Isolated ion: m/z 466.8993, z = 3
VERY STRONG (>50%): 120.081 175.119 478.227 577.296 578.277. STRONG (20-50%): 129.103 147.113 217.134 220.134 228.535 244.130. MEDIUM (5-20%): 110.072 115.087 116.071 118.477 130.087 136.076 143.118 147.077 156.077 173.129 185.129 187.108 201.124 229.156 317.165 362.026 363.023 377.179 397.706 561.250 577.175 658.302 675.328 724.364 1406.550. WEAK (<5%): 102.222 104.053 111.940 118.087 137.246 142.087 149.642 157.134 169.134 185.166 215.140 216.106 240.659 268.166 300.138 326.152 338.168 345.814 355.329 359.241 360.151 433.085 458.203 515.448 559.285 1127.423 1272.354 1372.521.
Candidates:
* MK[Carbamidomethyl]FNPFVTSDR (0.40)
* [Carbamidomethyl]-MKFNPFVTSDR (0.30)
* M[Carbamidomethyl]KFNPFVTSDR (0.05)
* anything else (0.25)
Observed mass: 1397.676 Da
Peak labels, assuming the first: 104.053 (imm M), 120.081 (imm F), 173.129 (internal VT-CO), 175.119 (y1), 201.124 (internal VT), 300.138 (b2-NH3), 317.165 (b2), 338.168 (b5++), 360.151 (y3-NH3), 377.179 (y3), 478.227 (y4), 559.285 (y5-H2O), 561.250 (b4-NH3), 577.296 (y5), 578.277 (b4), 658.302 (b5-NH3), 675.328 (b5), 724.364 (y6)

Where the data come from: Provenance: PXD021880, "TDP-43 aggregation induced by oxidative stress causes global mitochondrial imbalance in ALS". Source organism: Mus musculus. Proteins were cut into peptides with trypsin. The peptides were measured on Q Exactive HF. Fragment peaks have been charge-reduced to 1+ wherever their charge could be determined.